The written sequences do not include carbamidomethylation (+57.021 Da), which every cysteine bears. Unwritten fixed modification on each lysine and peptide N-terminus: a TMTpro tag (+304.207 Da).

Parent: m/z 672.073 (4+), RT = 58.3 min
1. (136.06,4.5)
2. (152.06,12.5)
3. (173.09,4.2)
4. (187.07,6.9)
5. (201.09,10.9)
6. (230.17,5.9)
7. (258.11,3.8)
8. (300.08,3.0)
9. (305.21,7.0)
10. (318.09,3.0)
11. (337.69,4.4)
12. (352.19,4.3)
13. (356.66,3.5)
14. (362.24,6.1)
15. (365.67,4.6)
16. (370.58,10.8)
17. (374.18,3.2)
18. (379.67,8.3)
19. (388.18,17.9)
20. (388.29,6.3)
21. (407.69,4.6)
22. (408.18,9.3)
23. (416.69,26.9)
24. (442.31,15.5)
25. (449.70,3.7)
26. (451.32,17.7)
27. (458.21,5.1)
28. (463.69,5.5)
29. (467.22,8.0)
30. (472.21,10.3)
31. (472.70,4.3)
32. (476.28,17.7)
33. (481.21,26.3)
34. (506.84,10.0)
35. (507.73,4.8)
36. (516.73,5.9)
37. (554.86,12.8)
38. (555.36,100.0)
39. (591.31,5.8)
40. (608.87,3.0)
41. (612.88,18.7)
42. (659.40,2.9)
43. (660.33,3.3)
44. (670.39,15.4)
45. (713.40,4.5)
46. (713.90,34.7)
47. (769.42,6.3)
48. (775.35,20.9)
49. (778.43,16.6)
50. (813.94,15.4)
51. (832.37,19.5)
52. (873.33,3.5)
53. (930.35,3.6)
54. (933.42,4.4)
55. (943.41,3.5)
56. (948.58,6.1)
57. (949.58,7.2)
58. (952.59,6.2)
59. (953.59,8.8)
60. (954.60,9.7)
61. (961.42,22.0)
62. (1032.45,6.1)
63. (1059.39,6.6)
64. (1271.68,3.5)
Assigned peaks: 173.09: int. EA-CO, 187.07: int. GE, 201.09: int. EA, 258.11: int. GEA, 300.08: int. SDD-H2O, 305.21: cleaved tag, 318.09: int. SDD, 362.24: b1, 370.58: y4^3+, 442.31: y2^2+, 451.32: y1, 476.28: b2, 506.84: y3^2+, 555.36: y4^2+, 591.31: b3, 612.88: y5^2+, 659.40: int. PEK, 660.33: b4-H3PO4, 670.39: y6^2+, 713.90: y7^2+, 769.42: y8-H2O^2+, 775.35: y15^3+, 778.43: y8^2+, 813.94: y9^2+, 832.37: b6-H3PO4, 873.33: b5, 930.35: b6, 961.42: b7-H3PO4, 1032.45: b8-H3PO4, 1059.39: b7
Peptide call: GNDS[+79.9663]DGEAESDDPEKK (confidence 0.99)
Calculated monoisotopic mass: 2684.2636 Da | Share of listed intensity explained: 62% | Backbone bonds with an ion: 14 of 15 | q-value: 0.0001 | Source protein: Vacuolar protein sorting-associated protein 4B (Vps4b, P46467) | Residues: 99-114 | Observed mass: 2684.263 Da | Residues the ladder does not order: S4-D5

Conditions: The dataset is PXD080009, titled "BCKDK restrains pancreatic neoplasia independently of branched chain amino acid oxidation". The sample originates from Mus musculus. Conditions of this sample: material: pancreas tissue; extract: phosphopeptide enrichment (Fe-NTA). enzyme=trypsin. Fragmentation by HCD; spectra measured on Orbitrap Fusion Lumos.